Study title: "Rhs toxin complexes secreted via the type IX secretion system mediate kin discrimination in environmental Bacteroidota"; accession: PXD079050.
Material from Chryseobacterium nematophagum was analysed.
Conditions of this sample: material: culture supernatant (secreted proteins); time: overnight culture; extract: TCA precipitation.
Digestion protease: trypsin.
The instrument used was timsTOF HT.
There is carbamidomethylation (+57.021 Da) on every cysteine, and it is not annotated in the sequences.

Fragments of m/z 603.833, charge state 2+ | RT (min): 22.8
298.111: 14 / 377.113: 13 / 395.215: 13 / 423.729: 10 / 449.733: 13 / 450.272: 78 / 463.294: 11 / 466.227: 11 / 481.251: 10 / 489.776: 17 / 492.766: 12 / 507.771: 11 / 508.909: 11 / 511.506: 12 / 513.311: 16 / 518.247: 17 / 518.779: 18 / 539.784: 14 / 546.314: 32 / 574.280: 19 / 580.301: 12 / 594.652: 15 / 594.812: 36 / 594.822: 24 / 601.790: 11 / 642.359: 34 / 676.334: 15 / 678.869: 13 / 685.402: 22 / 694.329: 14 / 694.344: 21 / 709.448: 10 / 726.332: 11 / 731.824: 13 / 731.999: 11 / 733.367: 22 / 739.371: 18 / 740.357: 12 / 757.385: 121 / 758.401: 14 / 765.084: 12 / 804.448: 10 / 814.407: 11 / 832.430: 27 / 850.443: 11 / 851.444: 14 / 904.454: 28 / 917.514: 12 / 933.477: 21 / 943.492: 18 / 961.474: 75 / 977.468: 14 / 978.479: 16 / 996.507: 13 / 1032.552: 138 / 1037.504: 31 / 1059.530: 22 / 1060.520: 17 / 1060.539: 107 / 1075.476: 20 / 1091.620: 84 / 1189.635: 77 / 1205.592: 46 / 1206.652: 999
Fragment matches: y4 (450.272), y6 +ED (694.344), y7 +R (850.443), y8²⁺ +K (489.776), y9 +I (1091.620), y9²⁺ (546.314), b4 (513.311), b5 +E (642.359), b6 +D (757.385), b7 +F (904.454), b8 +G (961.474), b9 +V (1060.539), y6-H2O (676.334), y7-H2O (832.430), b6-H2O (739.371), b6-NH3 (740.357), a8 (933.477), a9 (1032.552), p-H2O²⁺ (594.822), p (1206.652)
Proposed peptide: DIKREDFGVK
Estimated probability: 0.99
Mods: none
Chemical formula: C53H87N15O17
Intensity explained: 71%
Bonds covered: 9 of 9
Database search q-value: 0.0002
Stretches of unproven order: none